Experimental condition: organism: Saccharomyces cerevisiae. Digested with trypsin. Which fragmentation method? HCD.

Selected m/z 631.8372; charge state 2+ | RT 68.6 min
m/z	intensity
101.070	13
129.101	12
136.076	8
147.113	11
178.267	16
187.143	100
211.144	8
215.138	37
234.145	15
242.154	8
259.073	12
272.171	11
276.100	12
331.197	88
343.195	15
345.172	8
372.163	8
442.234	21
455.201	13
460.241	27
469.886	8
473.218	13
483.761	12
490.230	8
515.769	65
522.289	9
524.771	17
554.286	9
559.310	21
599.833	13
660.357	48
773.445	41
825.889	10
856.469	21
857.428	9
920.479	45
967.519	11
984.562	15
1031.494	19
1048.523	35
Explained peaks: {"y(1) +K": 147.113, "y(2) +S": 234.145, "y(3) +P": 331.197, "y(4) +E": 460.241, "y(5) +V": 559.310, "y(6) +T": 660.357, "y(7) +L": 773.445, "y(8) +M[Oxidation]": 920.479, "y(9) +Q": 1048.523, "y(9)++": 524.771, "b(2) +TL": 215.138, "b(3) +Q": 343.195, "b(4) +M[Oxidation]": 490.230, "y(1)-H2O": 129.101, "y(4)-H2O": 442.234, "y(9)-NH3": 1031.494, "y(9)-H2O++": 515.769, "a(2)": 187.143, "p-CH4SO++": 599.833, "QM[Oxidation] internal": 276.100, "imm. Q": 101.070}
Match: TLQM[Oxidation]LTVEPSK [confident]
Modified residues: oxidation on M4
Molecular formula: C54H95N13O19S
Precursor mass error: +0.8 ppm
Cleavages seen: 9 of 10
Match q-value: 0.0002
Measured neutral mass: 1261.660 Da